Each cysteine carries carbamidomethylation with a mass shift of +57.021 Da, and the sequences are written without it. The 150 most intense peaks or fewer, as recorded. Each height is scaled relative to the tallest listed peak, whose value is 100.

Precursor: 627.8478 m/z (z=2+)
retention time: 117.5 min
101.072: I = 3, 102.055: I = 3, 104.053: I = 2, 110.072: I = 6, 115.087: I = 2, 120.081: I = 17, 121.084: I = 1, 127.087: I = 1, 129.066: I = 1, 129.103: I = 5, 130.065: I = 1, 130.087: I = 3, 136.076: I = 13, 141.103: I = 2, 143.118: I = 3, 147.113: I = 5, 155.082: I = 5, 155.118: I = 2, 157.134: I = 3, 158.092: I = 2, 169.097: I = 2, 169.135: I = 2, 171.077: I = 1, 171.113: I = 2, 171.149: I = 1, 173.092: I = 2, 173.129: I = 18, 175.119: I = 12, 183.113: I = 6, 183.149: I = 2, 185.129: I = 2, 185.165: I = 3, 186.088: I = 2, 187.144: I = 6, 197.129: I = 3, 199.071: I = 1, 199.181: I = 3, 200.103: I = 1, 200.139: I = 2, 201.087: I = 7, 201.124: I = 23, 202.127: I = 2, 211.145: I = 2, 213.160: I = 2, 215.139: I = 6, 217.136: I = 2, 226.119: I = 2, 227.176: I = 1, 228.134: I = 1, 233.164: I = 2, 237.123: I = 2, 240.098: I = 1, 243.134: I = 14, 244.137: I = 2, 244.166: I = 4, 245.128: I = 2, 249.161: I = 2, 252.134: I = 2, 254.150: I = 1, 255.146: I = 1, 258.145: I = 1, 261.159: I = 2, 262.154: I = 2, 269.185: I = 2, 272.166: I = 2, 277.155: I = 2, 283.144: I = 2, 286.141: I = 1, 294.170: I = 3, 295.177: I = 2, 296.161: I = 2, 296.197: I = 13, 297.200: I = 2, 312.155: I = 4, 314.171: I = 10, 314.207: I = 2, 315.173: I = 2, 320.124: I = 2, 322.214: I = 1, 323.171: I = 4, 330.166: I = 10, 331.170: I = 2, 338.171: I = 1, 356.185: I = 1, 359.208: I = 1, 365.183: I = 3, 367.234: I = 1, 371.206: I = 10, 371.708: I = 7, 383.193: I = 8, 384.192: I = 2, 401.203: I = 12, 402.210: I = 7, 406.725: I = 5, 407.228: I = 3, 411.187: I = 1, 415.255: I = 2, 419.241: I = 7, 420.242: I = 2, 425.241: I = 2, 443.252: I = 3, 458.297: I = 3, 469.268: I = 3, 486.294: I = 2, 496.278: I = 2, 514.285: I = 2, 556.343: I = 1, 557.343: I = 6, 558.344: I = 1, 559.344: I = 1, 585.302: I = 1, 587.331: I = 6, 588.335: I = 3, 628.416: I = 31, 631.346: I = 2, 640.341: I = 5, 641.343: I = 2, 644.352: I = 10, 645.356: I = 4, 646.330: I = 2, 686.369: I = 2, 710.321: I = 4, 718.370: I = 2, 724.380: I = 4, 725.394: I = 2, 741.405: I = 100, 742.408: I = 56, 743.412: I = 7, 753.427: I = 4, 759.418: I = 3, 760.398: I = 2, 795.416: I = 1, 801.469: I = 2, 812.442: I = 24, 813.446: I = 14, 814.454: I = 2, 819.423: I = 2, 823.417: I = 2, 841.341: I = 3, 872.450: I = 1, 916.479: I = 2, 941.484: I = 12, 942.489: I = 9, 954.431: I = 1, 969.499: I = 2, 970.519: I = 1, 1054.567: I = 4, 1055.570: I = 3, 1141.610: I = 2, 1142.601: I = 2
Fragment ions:
y1 +R 175.119
y3 +PF 419.241
y5 +PA 587.331
y6 +G 644.352
y7 +P 741.405
y7²⁺ 371.206
y8 +A 812.442
y8²⁺ 406.725
y9 +E 941.484
y10 +L 1054.567
y11 +S 1141.610
b2 +LS 201.124
b3 +L 314.207
b4 +E 443.252
b5 +A 514.285
y1-NH3 158.092
y7-NH3 724.380
y8-NH3 795.416
b2-H2O 183.113
b3-H2O 296.197
b4-H2O 425.241
b5-H2O 496.278
a2 173.129
a4 415.255
a5 486.294
internal PG-CO 127.087
internal AP-CO 141.103
internal PG 155.082
internal AP 169.097
internal EA-CO 173.092
internal EA 201.087
internal LE-CO 215.139
internal PF-CO 217.136
internal APG 226.119
internal LE 243.134
internal PF 245.128
internal PGP 252.134
internal LEA-H2O 296.161
internal SLE-H2O 312.155
internal LEA 314.171
internal APGP 323.171
internal SLE 330.166
internal SLEA 401.203
imm(E) 102.055
imm(F) 120.081
imm(F)+i 121.084
b2+i 202.127
internal LE+i 244.137
b3-H2O+i 297.200
internal LEA+i 315.173
internal SLE+i 331.170
y7²⁺+i 371.708
internal SLEA+i 402.210
y8²⁺+i 407.228
y3+i 420.242
y5+i 588.335
y6+i 645.356
y7+i 742.408
y7+2i 743.412
y8+i 813.446
y8+2i 814.454
y9+i 942.489
y10+i 1055.570
Top hit: LSLEAPGPAPFR
Est. probability: 0.99
Close rivals: none
PTMs: none | Calculated monoisotopic mass: 1253.6768 Da | Mass error: +3.4 ppm | Backbone bonds with an ion: 9 of 11 | From protein: Protein phosphatase 1 regulatory subunit 3G (PPP1R3G, B7ZBB8) | Protein positions: 8-19 | Stretches of unproven order: P8-A9, P10-F11

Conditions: Species of origin: Homo sapiens. Sample conditions: method: Q Exactive, LC-MS/MS. Protein cleavage by trypsin. The method of fragmentation was HCD.